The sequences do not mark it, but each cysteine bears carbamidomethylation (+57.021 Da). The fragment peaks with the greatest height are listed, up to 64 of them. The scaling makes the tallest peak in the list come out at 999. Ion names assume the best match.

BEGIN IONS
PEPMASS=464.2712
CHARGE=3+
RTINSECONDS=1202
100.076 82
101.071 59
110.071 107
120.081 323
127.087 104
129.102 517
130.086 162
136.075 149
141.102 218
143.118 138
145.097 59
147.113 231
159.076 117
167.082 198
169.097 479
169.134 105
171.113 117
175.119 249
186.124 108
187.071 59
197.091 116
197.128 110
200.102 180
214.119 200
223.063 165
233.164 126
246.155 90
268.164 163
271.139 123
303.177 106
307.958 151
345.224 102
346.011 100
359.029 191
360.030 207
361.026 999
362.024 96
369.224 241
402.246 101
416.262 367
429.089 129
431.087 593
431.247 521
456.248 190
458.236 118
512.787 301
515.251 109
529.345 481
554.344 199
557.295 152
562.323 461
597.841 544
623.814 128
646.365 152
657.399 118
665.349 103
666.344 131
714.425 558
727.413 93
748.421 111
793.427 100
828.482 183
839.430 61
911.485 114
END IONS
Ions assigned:
- y(1), 175.119
- y(3), 369.224
- y(5), 554.344
- y(7), 748.421
- y(8), 911.485
- y(8)(2+), 456.248
- y(9)(2+), 512.787
- y(10)(2+), 562.323
- y(11)(2+), 597.841
- y(12)(2+), 646.365
- y(12)(3+), 431.247
- b(2), 197.128
- b(3), 268.164
- a(2), 169.134
- immonium H, 110.071
- immonium Y, 136.075
Top hit: VPAVLYGHGKPPR (99%)
Mods: none; Elemental formula: C65H103N19O15; Theoretical neutral mass: 1389.7881 Da; Error: +2.6 ppm; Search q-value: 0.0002; Protein: Large ribosomal subunit protein bL25 (rplY, Q0RCD5); Location: 40-52; Species: Frankia alni; Precursor neutral mass: 1389.792 Da; Order not shown by the fragments: G7-H8, G9-K10

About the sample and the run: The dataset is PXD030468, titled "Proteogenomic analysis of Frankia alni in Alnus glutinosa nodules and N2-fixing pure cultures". Sample source (organism): Frankia alni. Sample conditions: strain: ACN14a. Enzyme used for proteolysis: trypsin. The spectra were recorded on Q Exactive HF.